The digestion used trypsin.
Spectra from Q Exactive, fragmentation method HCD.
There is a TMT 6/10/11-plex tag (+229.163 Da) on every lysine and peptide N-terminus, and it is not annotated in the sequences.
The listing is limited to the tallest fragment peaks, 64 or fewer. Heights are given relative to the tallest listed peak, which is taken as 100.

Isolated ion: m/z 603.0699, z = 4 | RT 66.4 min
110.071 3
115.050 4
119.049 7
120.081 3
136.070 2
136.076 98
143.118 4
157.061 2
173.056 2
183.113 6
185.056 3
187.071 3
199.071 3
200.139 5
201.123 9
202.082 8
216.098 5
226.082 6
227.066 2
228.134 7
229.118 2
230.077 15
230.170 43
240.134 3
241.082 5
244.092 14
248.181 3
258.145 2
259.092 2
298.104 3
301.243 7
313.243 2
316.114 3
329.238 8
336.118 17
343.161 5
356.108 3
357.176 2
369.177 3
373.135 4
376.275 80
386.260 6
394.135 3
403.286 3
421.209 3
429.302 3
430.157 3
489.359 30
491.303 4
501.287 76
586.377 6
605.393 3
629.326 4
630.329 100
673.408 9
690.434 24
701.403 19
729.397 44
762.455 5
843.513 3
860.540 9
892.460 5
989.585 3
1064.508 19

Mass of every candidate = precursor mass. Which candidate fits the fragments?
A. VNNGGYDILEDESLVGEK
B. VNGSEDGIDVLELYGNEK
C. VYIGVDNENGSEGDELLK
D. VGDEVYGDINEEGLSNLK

Option D: VGDEVYGDINEEGLSNLK.

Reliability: almost certain, 99%
Annotated peaks: 136.076 Imm-Y, 173.056 internal GD, 183.113 internal LS-H2O, 187.071 internal EG, 200.139 internal IN-CO, 201.123 internal LS, 202.082 internal SN, 216.098 internal NE-CO, 226.082 internal NE-H2O, 228.134 internal IN, 229.118 internal EV, 230.170 tag ion, 240.134 internal GLS-H2O, 241.082 internal EE-H2O, 244.092 internal NE, 258.145 internal GLS, 259.092 internal EE, 298.104 internal EEG-H2O, 301.243 a1, 316.114 internal EEG, 329.238 b1, 336.118 internal YGD, 343.161 internal DIN, 357.176 internal INE, 373.135 internal NEE, 376.275 y1, 386.260 b2, 430.157 internal NEEG, 489.359 y2, 501.287 b3, 586.377 y3-NH3, 630.329 b4, 673.408 y4-NH3, 690.434 y4, 701.403 a5, 729.397 b5, 843.513 y6-NH3, 860.540 y6, 892.460 b6, 989.585 y7, 1064.508 b8